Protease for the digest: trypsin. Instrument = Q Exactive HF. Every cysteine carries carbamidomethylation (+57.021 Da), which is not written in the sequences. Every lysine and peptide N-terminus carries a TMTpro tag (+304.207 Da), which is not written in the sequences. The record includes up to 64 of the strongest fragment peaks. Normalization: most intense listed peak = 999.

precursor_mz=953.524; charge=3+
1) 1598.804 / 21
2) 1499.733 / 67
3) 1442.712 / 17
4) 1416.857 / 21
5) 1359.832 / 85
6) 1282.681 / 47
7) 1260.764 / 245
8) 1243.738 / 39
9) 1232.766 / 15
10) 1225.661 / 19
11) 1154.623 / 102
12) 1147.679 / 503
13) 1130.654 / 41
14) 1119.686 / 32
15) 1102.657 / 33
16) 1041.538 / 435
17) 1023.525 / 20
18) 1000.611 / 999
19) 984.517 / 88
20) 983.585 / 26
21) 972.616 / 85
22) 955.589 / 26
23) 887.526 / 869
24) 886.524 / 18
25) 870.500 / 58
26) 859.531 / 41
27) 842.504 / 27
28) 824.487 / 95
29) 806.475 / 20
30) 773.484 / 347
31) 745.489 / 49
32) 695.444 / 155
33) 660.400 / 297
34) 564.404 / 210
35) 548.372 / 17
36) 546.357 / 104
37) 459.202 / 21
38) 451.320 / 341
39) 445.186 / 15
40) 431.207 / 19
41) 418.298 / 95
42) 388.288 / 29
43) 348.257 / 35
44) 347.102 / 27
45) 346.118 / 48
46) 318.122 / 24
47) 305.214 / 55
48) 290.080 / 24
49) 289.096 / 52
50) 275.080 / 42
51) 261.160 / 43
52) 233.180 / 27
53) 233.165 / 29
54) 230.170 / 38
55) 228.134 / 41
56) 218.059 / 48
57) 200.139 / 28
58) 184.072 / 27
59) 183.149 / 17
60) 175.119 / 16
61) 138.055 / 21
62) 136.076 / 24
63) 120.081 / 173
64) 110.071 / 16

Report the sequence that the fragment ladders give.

For precursor m/z 953.524 and charge 3+: neutral mass 2857.550 Da.

y fragments, read from the C-terminus, starting with one water and one proton (19.018):
y1 451.320: +432.302 = K(+304.21)
y2 564.404: +113.084 = L/I
y3 695.444: +131.040 = M
y4 824.487: +129.043 = E
y5 984.517: +160.030 = C(+57.02)
y6 1041.538: +57.021 = G
y7 1154.623: +113.085 = L/I
y8 1225.661: +71.038 = A
y9 1282.681: +57.020 = G
y10 1442.712: +160.031 = C(+57.02)
y11 1499.733: +57.021 = G
y12 1598.804: +99.071 = V
Spacing between the final y ion and MH+: 1259.75 = an open gap

b ions read from the N-terminal end; the starting point is a proton (1.007):
b1 418.298: +417.291 = L/I with the terminal +304.21
b2 546.357: +128.059 = Q
b3 660.400: +114.043 = N
b4 773.484: +113.084 = L/I
b5 887.526: +114.042 = N
b6 1000.611: +113.085 = L/I
b7 1147.679: +147.068 = F
b8 1260.764: +113.085 = L/I
b9 1359.832: +99.068 = V
b10 1416.857: +57.025 = G

The peptide matched here is LQNLNIFLVGCGAIGCEMLK; its mass is calculated as 2857.551 Da. The steps do not tell L from I, so the letters chosen there are not shown by the ladders.

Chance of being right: 99%
Interpreted peaks: immonium F = 120.08; NL-CO internal = 200.14; GC internal = 218.06; NL internal = 228.13; IF-CO internal = 233.17; IF internal = 261.16; GCG internal = 275.08; CGA internal = 289.10; CE internal = 290.08; cleaved tag = 305.21; GCGA internal = 346.12; GCE internal = 347.10; b1 = 418.30; y1 = 451.32; b2 = 546.36; y2 = 564.40; b3 = 660.40; y3 = 695.44; a4 = 745.49; b4 = 773.48; y4-H2O = 806.48; y4 = 824.49; a5 = 859.53; b5-NH3 = 870.50; b5 = 887.53; a6 = 972.62; b6-NH3 = 983.59; y5 = 984.52; b6 = 1000.61; y6-H2O = 1023.53; y6 = 1041.54; a7 = 1119.69; b7-NH3 = 1130.65; b7 = 1147.68; y7 = 1154.62; y8 = 1225.66; a8 = 1232.77; b8-NH3 = 1243.74; b8 = 1260.76; y9 = 1282.68; b9 = 1359.83; b10 = 1416.86; y10 = 1442.71; y11 = 1499.73; y12 = 1598.80